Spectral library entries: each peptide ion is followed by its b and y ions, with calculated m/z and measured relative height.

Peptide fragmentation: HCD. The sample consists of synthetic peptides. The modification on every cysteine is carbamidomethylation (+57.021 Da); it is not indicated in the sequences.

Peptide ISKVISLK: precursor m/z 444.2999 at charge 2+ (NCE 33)
147.113: I = 50 [y1], 201.123: I = 18 [b2]
260.197: I = 17 [y2], 329.218: I = 7 [b3]
344.242: I = 17 [y6++], 347.229: I = 42 [y3]
387.758: I = 36 [y7++], 428.287: I = 22 [b4]
460.313: I = 49 [y4], 541.371: I = 12 [b5]
559.381: I = 71 [y5], 628.403: I = 15 [b6]
687.476: I = 39 [y6], 774.508: I = 100 [y7]

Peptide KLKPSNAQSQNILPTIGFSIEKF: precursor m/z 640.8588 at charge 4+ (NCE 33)
166.086: I = 8 [y1], 242.186: I = 9 [b2]
294.181: I = 21 [y2], 361.537: I = 1 [b10+++]
370.227: I = 2 [b7++], 370.281: I = 9 [b3]
385.708: I = 1 [y6++], 399.551: I = 8 [b11+++]
423.224: I = 8 [y3], 434.256: I = 6 [b8++]
437.246: I = 4 [b12+++], 477.772: I = 7 [b9++]
536.308: I = 4 [y4], 541.801: I = 19 [b10++]
569.811: I = 19 [y10++], 598.823: I = 100 [b11++]
623.340: I = 11 [y5], 626.353: I = 2 [y11++]
655.365: I = 43 [b12++], 668.409: I = 1 [b6]
711.907: I = 17 [b13++], 739.446: I = 2 [b7]
770.408: I = 4 [y6], 810.957: I = 4 [b15++]
827.430: I = 18 [y7], 867.505: I = 4 [b8]
940.514: I = 6 [y8], 954.537: I = 1 [b9]
1041.562: I = 4 [y9], 1082.595: I = 1 [b10]
1138.614: I = 27 [y10], 1196.638: I = 2 [b11]
1251.698: I = 1 [y11]

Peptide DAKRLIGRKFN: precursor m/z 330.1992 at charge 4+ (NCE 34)
133.061: I = 73 [y1], 187.071: I = 19 [b2]
236.137: I = 15 [b4++], 280.129: I = 5 [y2]
292.679: I = 19 [b5++], 304.191: I = 56 [b8+++]
311.177: I = 15 [y5++], 335.210: I = 51 [y8+++]
346.889: I = 21 [b9+++], 367.719: I = 16 [y6++]
377.908: I = 88 [y9+++], 395.912: I = 100 [b10+++]
401.588: I = 77 [y10+++], 408.224: I = 4 [y3]
424.261: I = 8 [y7++], 455.783: I = 21 [b8++]
502.312: I = 15 [y8++], 519.830: I = 10 [b9++]
566.359: I = 23 [y9++], 584.352: I = 4 [b5]
593.364: I = 3 [b10++], 621.347: I = 21 [y5]
734.431: I = 5 [y6], 847.515: I = 4 [y7]

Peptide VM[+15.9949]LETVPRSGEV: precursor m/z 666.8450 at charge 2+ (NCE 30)
118.086: I = 3 [y1], 247.111: I = 75 [b2]
360.195: I = 21 [b3], 489.238: I = 10 [b4]
547.283: I = 2 [y5], 590.285: I = 5 [b5]
608.306: I = 4 [b11++], 617.311: I = 7 [y11++]
644.336: I = 73 [y6], 743.405: I = 16 [y7]
844.452: I = 52 [y8], 973.495: I = 45 [y9]
1086.579: I = 100 [y10], 1233.614: I = 2 [y11]

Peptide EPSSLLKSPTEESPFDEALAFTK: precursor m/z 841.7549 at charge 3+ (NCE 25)
147.113: I = 3 [y1], 227.103: I = 2 [b2]
248.160: I = 7 [y2], 395.229: I = 9 [y3]
466.266: I = 12 [y4], 514.251: I = 2 [b5]
569.793: I = 100 [y10++], 579.350: I = 4 [y5]
585.306: I = 3 [b11++], 613.309: I = 30 [y11++]
627.335: I = 4 [b6], 649.827: I = 4 [b12++]
650.387: I = 8 [y6], 693.343: I = 11 [b13++]
742.351: I = 2 [y13++], 779.430: I = 7 [y7]
841.401: I = 28 [y15++], 884.917: I = 4 [y16++]
894.457: I = 18 [y8], 948.965: I = 10 [y17++]
972.957: I = 1 [b18++], 1005.507: I = 12 [y18++]
1029.499: I = 1 [b19++], 1040.562: I = 1 [b10]
1041.525: I = 14 [y9], 1062.049: I = 4 [y19++]
1105.565: I = 3 [y20++], 1138.578: I = 77 [y10]
1149.081: I = 6 [y21++], 1169.605: I = 1 [b11]
1225.610: I = 17 [y11], 1298.647: I = 3 [b12]
1354.652: I = 6 [y12], 1385.679: I = 5 [b13]
1483.695: I = 2 [y13]

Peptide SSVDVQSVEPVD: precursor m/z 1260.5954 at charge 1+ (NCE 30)
175.071: I = 12 [b2], 233.113: I = 19 [y2]
330.166: I = 72 [y3], 389.167: I = 100 [b4]
459.209: I = 19 [y4], 488.235: I = 64 [b5]
616.294: I = 22 [b6], 703.326: I = 30 [b7]
802.394: I = 9 [b8]

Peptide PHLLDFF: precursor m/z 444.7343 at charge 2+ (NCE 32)
166.086: I = 99 [y1], 235.119: I = 100 [b2]
288.661: I = 4 [b5++], 313.155: I = 13 [y2]
348.203: I = 26 [b3], 461.287: I = 13 [b4]
576.314: I = 55 [b5], 723.382: I = 9 [b6]

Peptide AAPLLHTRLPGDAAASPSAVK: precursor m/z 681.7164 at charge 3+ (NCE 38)
143.081: I = 28 [b2], 147.113: I = 100 [y1]
240.134: I = 77 [b3], 246.181: I = 62 [y2]
251.155: I = 25 [y5++], 317.218: I = 28 [y3]
353.218: I = 20 [b4], 404.250: I = 6 [y4]
501.303: I = 98 [y5], 588.335: I = 30 [y6]
621.851: I = 66 [b12++], 657.370: I = 70 [b13++]
659.372: I = 26 [y7], 692.888: I = 34 [b14++]
720.894: I = 26 [y15++], 728.407: I = 11 [b15++]
730.409: I = 20 [y8], 771.923: I = 8 [b16++]
789.423: I = 53 [y16++], 801.446: I = 29 [y9]
845.965: I = 38 [y17++], 902.507: I = 15 [y18++]
916.473: I = 7 [y10], 951.034: I = 17 [y19++]
973.495: I = 11 [y11], 1070.548: I = 22 [y12]
1242.695: I = 13 [b12]

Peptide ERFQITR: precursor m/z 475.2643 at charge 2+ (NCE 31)
175.119: I = 53 [y1], 276.167: I = 21 [y2]
281.143: I = 4 [b4++], 286.151: I = 11 [b2]
332.692: I = 3 [y5++], 388.208: I = 5 [b6++]
389.251: I = 22 [y3], 410.743: I = 100 [y6++]
433.219: I = 5 [b3], 517.309: I = 21 [y4]
561.278: I = 21 [b4], 664.378: I = 57 [y5]
674.362: I = 23 [b5], 775.410: I = 18 [b6]

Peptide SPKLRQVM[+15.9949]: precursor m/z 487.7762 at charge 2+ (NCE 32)
166.053: I = 40 [y1], 185.092: I = 33 [b2]
265.122: I = 8 [y2], 291.690: I = 2 [b5++]
355.719: I = 20 [b6++], 395.734: I = 58 [y6++]
405.253: I = 36 [b7++], 426.271: I = 10 [b4]
444.260: I = 100 [y7++], 549.281: I = 35 [y4]
582.372: I = 8 [b5], 662.365: I = 89 [y5]
710.431: I = 14 [b6], 790.460: I = 77 [y6]
809.499: I = 20 [b7], 887.513: I = 6 [y7]